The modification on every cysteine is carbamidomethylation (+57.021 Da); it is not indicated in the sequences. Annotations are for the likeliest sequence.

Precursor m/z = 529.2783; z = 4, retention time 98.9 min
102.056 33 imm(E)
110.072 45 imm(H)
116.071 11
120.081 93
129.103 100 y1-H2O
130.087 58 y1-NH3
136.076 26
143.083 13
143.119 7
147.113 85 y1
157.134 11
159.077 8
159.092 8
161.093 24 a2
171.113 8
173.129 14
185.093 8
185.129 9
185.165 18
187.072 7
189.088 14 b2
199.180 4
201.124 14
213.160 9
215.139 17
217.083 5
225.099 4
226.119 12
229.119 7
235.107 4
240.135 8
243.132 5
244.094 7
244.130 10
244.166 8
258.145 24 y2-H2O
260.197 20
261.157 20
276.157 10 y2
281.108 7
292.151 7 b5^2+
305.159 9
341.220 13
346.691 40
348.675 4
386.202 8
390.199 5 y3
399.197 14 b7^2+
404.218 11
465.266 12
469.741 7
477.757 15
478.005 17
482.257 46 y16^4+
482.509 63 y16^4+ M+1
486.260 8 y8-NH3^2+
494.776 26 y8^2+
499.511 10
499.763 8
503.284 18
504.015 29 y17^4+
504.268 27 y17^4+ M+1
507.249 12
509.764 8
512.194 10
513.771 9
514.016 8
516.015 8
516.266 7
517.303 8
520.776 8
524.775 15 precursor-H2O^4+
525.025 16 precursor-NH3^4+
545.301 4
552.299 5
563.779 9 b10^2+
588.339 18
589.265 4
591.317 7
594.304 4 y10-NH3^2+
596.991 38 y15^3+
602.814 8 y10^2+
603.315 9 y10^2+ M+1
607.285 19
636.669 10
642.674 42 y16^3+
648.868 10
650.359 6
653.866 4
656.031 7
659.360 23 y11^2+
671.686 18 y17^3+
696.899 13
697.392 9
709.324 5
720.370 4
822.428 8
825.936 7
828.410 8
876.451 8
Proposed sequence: TSHTRVDITDLIRESNEK, 99%
Modified residues: none; Precursor error: +3.7 ppm; Share of listed intensity explained: 50%; Protein match: TBC1 domain family member 8B (TBC1D8B, Q0IIM8); Protein positions: 735-752; Organism: Homo sapiens; Measured neutral mass: 2113.084 Da; Residues the ladder does not order: T4-R5, V6-D7, T9-D10, L11-S15

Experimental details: Species: Homo sapiens. Sample conditions: method: Q Exactive, LC-MS/MS. Digestion of the proteins employed trypsin. Fragmentation technique: HCD.